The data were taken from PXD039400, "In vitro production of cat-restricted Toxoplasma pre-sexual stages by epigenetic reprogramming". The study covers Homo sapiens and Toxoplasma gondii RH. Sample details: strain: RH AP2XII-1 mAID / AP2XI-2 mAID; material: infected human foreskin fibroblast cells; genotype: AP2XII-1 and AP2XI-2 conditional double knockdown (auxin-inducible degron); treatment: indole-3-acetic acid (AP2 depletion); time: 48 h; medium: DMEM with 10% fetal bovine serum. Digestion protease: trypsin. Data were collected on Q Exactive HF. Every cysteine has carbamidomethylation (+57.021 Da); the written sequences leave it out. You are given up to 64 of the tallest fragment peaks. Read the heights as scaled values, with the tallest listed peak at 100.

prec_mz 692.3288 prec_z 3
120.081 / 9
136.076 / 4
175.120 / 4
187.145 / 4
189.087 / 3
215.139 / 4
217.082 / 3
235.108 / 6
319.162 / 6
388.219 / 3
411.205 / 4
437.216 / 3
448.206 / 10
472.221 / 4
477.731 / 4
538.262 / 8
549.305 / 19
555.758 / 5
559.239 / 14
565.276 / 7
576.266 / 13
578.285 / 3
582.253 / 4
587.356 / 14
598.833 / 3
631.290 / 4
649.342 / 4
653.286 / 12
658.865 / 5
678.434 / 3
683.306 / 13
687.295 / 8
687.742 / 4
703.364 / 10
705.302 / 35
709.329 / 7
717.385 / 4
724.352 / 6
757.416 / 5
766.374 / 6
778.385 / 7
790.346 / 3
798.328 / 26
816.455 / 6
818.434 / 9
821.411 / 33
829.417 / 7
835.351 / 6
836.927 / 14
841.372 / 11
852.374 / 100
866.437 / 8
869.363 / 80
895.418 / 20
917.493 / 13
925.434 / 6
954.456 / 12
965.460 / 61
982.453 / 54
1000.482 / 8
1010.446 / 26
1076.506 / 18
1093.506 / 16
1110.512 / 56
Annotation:
- F immonium, 120.081
- int TI-CO, 187.145
- a2, 189.087
- int TI, 215.139
- b2, 217.082
- y3, 319.162
- int IHDA, 437.216
- y4, 448.206
- y9-H2O^2+, 538.262
- b10^2+, 555.758
- y5-NH3, 559.239
- y5, 576.266
- b6, 683.306
- y6-H2O, 687.295
- y6, 705.302
- b7, 798.328
- y7-NH3, 835.351
- a8, 841.372
- y7, 852.374
- b8, 869.363
- a9, 954.456
- y8, 965.460
- b9, 982.453
- y9-NH3, 1076.506
- y9, 1093.506
- b10, 1110.512
Proposed sequence: SEDTIHDAIQIFEQEGDK
ID confidence: 99%
Molecular formula: C88H135N23O35; Matched intensity: 65%; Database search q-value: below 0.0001; Protein's organism: Toxoplasma gondii; Measured neutral mass: 2073.965 Da; Order not fixed by the main ion series: S1-E2, D3-H6, G16-K18